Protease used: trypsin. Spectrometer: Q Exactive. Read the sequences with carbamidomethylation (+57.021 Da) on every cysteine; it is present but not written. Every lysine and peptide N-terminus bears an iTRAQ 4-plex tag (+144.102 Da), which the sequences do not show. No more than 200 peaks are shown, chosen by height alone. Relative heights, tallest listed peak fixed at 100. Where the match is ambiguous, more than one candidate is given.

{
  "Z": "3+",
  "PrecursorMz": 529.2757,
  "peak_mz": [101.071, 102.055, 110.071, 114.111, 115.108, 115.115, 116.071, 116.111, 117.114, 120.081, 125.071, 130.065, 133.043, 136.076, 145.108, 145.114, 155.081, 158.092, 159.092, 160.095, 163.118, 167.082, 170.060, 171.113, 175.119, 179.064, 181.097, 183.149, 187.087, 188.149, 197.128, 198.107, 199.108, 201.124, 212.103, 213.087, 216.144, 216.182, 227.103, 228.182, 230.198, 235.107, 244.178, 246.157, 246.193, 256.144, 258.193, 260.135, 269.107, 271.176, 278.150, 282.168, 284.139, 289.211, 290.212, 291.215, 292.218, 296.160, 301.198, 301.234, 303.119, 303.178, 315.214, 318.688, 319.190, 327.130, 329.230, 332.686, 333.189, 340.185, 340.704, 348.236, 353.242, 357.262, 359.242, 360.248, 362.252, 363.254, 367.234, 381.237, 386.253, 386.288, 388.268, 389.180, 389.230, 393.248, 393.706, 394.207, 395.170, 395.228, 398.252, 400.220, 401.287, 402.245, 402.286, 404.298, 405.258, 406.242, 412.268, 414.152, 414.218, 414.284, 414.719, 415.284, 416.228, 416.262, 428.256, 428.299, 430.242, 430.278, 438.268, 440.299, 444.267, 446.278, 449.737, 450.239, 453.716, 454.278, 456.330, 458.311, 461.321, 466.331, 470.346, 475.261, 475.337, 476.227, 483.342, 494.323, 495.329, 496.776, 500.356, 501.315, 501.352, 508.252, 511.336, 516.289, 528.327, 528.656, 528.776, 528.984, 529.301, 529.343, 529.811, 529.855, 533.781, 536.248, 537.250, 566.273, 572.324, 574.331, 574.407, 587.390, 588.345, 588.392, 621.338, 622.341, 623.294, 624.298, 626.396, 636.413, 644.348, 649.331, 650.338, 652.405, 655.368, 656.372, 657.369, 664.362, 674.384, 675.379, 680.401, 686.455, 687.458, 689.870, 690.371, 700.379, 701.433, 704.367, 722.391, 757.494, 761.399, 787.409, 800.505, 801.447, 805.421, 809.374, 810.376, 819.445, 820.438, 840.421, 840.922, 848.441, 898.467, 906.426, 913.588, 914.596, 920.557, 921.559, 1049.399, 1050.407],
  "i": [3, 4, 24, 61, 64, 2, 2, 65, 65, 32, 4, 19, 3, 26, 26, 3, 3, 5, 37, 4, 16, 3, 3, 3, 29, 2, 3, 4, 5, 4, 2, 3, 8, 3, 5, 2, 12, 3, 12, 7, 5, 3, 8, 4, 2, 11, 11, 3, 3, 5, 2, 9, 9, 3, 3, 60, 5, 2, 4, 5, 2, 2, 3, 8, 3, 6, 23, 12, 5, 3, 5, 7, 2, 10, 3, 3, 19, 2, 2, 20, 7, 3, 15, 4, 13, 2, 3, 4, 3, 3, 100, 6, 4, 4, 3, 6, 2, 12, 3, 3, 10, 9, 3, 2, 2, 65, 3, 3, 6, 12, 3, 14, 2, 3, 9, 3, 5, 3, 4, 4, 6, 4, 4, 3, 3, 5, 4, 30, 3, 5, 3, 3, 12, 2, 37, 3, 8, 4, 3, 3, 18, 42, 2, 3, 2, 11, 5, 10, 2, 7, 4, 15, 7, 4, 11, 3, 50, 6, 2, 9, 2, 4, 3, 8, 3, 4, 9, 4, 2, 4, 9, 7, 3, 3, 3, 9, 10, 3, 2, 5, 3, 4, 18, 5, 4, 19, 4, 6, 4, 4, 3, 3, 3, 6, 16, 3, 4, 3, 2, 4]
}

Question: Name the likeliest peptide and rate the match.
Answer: HVLWPWGCDK (confident)

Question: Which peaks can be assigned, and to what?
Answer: 291.215: y(1) +K; 406.242: y(2) +D; 566.273: y(3) +C; 623.294: y(4) +G; 809.374: y(5) +W; 906.426: y(6) +P; 453.716: y(6)++; 282.168: b(1) +H; 381.237: b(2) +V; 494.323: b(3) +L; 680.401: b(4) +W; 340.704: b(4)++; 389.230: b(5)++ +P; 353.242: a(2); 466.331: a(3); 652.405: a(4); 110.071: H immonium; 133.043: C(cam) immonium; 159.092: W immonium; 145.108: intact tag; 114.111: reporter ion; 115.108: reporter ion; 115.115: reporter ion; 116.111: reporter ion; 117.114: reporter ion; 160.095: W immonium 13C; 292.218: y(1) 13C; 495.329: b(3) 13C; 624.298: y(4) 13C; 810.376: y(5) 13C

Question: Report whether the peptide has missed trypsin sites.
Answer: No, none.